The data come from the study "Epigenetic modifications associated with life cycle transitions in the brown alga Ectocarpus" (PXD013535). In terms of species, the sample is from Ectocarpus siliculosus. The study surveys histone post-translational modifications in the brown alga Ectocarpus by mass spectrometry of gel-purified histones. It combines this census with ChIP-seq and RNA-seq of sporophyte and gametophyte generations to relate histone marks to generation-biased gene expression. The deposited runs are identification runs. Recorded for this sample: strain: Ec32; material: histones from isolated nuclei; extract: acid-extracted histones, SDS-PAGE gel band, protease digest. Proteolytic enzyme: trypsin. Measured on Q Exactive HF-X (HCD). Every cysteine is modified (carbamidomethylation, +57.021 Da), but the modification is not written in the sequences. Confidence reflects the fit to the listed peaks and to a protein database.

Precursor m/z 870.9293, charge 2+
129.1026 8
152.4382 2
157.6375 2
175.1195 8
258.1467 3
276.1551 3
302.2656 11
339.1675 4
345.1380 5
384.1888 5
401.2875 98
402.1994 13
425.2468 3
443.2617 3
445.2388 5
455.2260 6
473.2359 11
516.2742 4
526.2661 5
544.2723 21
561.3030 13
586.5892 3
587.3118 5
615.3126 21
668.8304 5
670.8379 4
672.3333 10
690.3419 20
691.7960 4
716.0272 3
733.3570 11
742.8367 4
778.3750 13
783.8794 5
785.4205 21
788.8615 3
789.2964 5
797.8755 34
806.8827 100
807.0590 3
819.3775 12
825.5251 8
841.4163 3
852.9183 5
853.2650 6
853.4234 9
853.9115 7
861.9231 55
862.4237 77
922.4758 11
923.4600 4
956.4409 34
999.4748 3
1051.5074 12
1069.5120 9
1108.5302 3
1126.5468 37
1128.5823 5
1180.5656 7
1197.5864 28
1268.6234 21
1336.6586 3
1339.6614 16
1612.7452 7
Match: KGSEAAAGIHEEREEK [secure, 99%]
Modifications: none; Elemental formula: C71H117N23O28; Backbone bonds with an ion: 14 of 15; Taxon: Ectocarpus siliculosus; Neutral mass: 1739.844 Da; Order not shown by the fragments: S3-E4
Fragment ions:
y1-H2O: 129.1026
y2-H2O: 258.1467
y2: 276.1551
int GSEA: 345.1380
b4-H2O: 384.1888
b4: 402.1994
a5: 445.2388
b5-H2O: 455.2260
b5: 473.2359
a6: 516.2742
b11(2+): 526.2661
b6: 544.2723
y4: 561.3030
a7: 587.3118
b7: 615.3126
b13(2+): 668.8304
b8: 672.3333
y5: 690.3419
b14(2+): 733.3570
y14(2+): 778.3750
b9: 785.4205
b15-H2O(2+): 788.8615
b15(2+): 797.8755
y15(2+): 806.8827
y6: 819.3775
precursor-H2O(2+): 861.9231
precursor-NH3(2+): 862.4237
b10: 922.4758
y7: 956.4409
b11: 1051.5074
y8: 1069.5120
y9-H2O: 1108.5302
y9: 1126.5468
b12: 1180.5656
y10: 1197.5864
y11: 1268.6234
b13: 1336.6586
y12: 1339.6614
y15: 1612.7452